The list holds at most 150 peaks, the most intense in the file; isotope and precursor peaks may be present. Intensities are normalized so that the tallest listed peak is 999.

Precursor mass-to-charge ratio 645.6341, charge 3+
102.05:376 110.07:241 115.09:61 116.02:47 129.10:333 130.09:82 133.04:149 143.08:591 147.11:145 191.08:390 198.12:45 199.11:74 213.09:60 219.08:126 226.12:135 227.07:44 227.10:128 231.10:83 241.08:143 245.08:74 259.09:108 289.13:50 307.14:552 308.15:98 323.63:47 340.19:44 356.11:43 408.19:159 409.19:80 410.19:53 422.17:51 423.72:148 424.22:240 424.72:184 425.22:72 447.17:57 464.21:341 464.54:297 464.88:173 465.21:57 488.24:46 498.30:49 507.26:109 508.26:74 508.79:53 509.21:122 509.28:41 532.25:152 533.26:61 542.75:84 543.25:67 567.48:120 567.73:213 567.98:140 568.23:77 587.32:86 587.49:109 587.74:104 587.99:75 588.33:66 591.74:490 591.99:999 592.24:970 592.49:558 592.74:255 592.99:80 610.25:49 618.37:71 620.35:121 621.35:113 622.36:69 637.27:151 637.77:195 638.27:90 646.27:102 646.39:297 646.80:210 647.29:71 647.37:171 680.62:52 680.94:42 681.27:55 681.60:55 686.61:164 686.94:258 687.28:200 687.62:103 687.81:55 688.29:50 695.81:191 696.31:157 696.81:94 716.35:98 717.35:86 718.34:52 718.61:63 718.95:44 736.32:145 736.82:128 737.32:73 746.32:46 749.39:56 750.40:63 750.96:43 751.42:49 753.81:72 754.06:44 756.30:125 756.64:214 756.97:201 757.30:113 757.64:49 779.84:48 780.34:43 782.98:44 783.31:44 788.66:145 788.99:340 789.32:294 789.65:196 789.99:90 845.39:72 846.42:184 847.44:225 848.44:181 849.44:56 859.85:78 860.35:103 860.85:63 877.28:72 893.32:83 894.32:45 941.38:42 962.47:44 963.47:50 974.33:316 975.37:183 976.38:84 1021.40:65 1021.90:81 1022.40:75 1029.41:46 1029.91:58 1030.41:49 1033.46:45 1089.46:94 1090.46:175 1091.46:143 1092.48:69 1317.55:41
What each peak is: 147.11 [y1 +K]; 307.14 [y2 +C[Carbamidomethyl]]; 408.19 [y3 +T]; 507.26 [y4 +V]; 620.35 [y5 +L]; 423.72 [y7^2 +PE]; 488.24 [b4]; 716.35 [b6 +VE]; 845.39 [b7 +E]; 1089.46 [b9 +ED]; 129.10 [y1-18]; 130.09 [y1-17]; 289.13 [y2-18]; 102.05 [E immonium]; 133.04 [C(cam) immonium]; 308.15 [y2 M+1]; 409.19 [y3 M+1]; 508.26 [y4 M+1]; 717.35 [b6 M+1]
Candidates, best first:
#1 KETEVEEEDPELVTC[Carbamidomethyl]K [0.90]
Modified residues: carbamidomethylation on C15
Precursor error: -1.1 ppm
Share of listed intensity explained: 14%
Backbone bonds with an ion: 9 of 15
Cleavage: one end was not made by the enzyme
Residues whose order the peaks leave open: K1-E4, V5-E6, E8-D9, P10-E11

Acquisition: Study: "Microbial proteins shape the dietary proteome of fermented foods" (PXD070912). Sample details: material: tempeh; extract: SDS lysate, S-Trap tryptic peptides. The protease used was trypsin. Which instrument and fragmentation? Orbitrap Exploris 480 and HCD.